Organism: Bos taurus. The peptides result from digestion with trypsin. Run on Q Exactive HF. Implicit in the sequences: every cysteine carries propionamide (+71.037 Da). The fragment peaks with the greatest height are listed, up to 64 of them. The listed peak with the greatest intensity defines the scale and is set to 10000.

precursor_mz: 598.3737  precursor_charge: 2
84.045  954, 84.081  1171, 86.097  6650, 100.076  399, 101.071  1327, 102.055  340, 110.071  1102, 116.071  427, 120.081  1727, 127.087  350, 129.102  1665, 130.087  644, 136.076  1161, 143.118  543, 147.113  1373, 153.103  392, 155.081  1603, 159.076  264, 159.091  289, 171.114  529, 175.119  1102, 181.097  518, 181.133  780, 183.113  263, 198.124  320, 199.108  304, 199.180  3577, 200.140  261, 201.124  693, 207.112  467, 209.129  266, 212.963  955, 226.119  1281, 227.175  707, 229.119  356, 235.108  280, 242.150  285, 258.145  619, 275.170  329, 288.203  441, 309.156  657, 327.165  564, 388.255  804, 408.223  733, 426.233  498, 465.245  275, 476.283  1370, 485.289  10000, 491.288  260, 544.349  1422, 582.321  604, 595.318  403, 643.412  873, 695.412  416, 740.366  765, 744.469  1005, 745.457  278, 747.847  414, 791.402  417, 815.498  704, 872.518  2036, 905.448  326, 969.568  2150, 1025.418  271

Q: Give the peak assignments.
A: 84.05 [imm(Q-17)], 84.08 [imm(K-17)], 86.10 [imm(L/I)], 101.07 [imm(Q)], 127.09 [int. PG-28], 129.10 [y1-18], 130.09 [y1-17], 147.11 [y1], 155.08 [int. PG], 183.11 [int. TV-18], 199.18 [a2], 201.12 [int. TV], 226.12 [int. PGA], 227.18 [b2], 242.15 [int. LQ], 258.15 [y2-17], 275.17 [y2], 327.17 [int. PGAT], 388.26 [y3], 426.23 [int. PGATV], 476.28 [y10-18^2], 485.29 [y10^2], 544.35 [y5], 643.41 [y6], 744.47 [y7], 815.50 [y8], 872.52 [y9], 969.57 [y10]

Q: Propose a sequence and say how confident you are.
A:
1. LIPGATVGVLQK 99%